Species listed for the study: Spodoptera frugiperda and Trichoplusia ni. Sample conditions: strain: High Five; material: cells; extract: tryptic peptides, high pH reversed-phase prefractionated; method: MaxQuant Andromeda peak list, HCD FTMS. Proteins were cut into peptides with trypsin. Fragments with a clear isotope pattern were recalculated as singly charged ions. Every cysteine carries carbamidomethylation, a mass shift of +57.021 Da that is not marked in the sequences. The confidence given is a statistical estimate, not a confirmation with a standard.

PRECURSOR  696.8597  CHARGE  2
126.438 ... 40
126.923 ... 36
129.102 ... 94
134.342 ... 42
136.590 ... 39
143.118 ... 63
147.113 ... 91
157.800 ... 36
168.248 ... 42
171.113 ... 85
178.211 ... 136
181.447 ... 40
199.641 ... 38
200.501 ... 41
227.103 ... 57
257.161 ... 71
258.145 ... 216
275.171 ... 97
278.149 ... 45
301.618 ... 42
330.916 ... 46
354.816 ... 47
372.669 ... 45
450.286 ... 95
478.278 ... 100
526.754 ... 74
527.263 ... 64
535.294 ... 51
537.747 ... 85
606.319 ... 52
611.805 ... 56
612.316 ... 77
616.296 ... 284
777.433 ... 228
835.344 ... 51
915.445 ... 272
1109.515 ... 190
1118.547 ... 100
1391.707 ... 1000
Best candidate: AVIGHGIEPEDQK
Estimated probability: 99%
PTMs: none
Share of listed intensity explained: 52%
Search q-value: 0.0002
Explained peaks:
mz,ion
147.113,y1+
275.171,y2+
616.296,y5+
915.445,y8+
526.754,y9++
1109.515,y10+
611.805,y11++
171.113,b2+
478.278,b5+
535.294,b6+
777.433,b8+
1118.547,b11+
129.102,y1-H2O+
257.161,y2-H2O+
258.145,y2-NH3+
143.118,a2+
450.286,a5+
227.103,internal-EP